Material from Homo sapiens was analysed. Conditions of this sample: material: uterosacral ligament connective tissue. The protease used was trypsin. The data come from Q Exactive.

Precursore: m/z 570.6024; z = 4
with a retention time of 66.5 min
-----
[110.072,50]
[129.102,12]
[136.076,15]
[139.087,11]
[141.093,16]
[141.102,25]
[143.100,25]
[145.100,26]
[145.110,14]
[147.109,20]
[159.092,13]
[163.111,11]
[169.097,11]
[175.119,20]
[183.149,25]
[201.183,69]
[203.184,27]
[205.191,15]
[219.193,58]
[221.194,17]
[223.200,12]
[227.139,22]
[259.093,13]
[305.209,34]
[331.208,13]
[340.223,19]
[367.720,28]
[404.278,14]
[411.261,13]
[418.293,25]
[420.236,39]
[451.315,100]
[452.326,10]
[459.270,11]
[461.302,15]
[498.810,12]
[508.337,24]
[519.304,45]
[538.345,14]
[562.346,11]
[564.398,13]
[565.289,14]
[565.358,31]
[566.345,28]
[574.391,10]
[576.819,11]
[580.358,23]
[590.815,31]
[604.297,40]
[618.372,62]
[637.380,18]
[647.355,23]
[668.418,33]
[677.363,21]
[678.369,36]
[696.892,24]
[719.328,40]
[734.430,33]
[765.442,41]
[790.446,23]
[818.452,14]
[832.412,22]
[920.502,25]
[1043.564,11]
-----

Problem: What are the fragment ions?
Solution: 110.07 is imm H, 227.14 is b2, 340.22 is b3, 367.72 is y4 2+, 411.26 is b4, 451.32 is y1, 566.35 is y2, 637.38 is y3, 668.42 is b9 2+, 677.36 is b6, 734.43 is y4, 790.45 is b7

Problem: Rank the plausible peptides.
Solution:
1. (ac)-ALLAEHLLK(itraq8)PLPADK(itraq8) (confidence 0.99)
Further peaks fit a co-eluting peptide: (itraq8)-DVVFLLDGSEGVR (3+, m/z 570.65): 175.12 is y1, 331.21 is y3, 618.37 is b3, 719.33 is y7, 765.44 is b4, 832.41 is y8